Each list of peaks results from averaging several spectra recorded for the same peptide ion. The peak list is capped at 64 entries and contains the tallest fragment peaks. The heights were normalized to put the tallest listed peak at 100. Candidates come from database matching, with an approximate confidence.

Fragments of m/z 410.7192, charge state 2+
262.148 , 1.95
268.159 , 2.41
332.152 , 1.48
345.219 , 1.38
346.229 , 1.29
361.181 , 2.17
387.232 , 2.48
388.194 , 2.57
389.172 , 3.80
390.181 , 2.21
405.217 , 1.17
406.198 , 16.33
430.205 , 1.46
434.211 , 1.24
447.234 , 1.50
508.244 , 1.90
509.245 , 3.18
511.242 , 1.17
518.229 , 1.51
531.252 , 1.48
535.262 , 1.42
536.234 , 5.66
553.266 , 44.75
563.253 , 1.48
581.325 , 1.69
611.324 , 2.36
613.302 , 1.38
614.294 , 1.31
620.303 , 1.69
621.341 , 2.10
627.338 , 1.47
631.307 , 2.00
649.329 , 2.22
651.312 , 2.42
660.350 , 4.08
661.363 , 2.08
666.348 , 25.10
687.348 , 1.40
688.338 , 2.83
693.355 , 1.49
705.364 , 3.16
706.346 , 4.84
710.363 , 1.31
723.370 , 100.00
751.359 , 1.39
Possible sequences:
* PGLFGSSR, firm, 99%
Mods: none
Bonds covered: 5 of 7
Peak assignments: y2 = 262.148 | b3 = 268.159 | y3-NH3 = 332.152 | y4-H2O = 388.194 | y4-NH3 = 389.172 | y4-NH3 isotope = 390.181 | y4 = 406.198 | y5-NH3 = 536.234 | y5 = 553.266 | y6 = 666.348 | y7-H2O = 705.364 | y7-NH3 = 706.346 | y7 = 723.370

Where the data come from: The sample under study is from Zea mays. Which fragmentation method? CID.